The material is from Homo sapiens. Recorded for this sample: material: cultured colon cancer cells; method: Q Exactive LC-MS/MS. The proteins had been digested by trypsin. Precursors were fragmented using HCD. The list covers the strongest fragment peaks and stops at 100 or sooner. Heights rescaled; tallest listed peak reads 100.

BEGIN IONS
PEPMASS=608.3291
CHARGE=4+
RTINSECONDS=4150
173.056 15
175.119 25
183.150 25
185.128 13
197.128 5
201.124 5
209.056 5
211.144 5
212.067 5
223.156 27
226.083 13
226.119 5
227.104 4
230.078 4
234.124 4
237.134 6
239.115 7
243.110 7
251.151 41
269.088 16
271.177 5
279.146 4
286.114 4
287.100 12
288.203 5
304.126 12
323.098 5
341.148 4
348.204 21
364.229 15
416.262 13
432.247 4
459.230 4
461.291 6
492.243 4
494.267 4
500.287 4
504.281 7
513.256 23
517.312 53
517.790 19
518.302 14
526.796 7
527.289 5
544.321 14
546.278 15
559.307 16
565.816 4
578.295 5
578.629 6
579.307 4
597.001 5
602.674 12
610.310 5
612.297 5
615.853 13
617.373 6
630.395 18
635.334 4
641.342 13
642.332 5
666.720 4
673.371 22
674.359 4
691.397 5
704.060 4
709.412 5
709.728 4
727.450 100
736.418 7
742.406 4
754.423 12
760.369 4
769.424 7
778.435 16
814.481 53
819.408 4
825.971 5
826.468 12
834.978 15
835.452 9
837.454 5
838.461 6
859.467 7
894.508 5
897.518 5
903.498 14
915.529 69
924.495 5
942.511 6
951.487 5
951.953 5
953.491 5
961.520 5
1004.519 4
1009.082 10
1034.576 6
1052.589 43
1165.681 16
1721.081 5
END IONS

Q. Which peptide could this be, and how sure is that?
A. GDNQPLHIFDKLHTSPLTQIR, probability 99%

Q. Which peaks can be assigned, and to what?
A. {"b2": 173.056, "y1": 175.119, "internal-PL-CO": 183.150, "internal-PL": 211.144, "internal-LH-CO": 223.156, "internal-QP": 226.119, "internal-DN": 230.078, "internal-HT": 239.115, "internal-NQ": 243.110, "internal-LH": 251.151, "b3-H2O": 269.088, "y2-NH3": 271.177, "b3": 287.100, "y2": 288.203, "internal-PLH": 348.204, "y6^2": 364.229, "y3": 416.262, "internal-PLHI": 461.291, "y4-NH3": 500.287, "internal-IFDK": 504.281, "y4": 517.312, "y9-H2O^2": 517.790, "y9^2": 526.796, "y15^3": 602.674, "y5": 630.395, "y6": 727.450, "y13-H2O^2": 769.424, "y13^2": 778.435, "y7": 814.481, "y14-H2O^2": 825.971, "y14-NH3^2": 826.468, "y14^2": 834.978, "y15-H2O^2": 894.508, "y8-H2O": 897.518, "y8": 915.529, "y9-H2O": 1034.576, "y9": 1052.589, "y10": 1165.681}

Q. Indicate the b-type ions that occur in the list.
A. b2 and b3.

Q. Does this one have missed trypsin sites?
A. The chain stayed uncut after K11, which makes 1.

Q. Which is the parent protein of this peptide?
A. Peptidylprolyl isomerase domain and WD repeat-containing protein 1 (PPWD1, Q96BP3), residues 210 to 230.

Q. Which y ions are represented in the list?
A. y1, y2, y3, y4, y5, y6, y7, y8, y9, y10, y13, y14 and y15.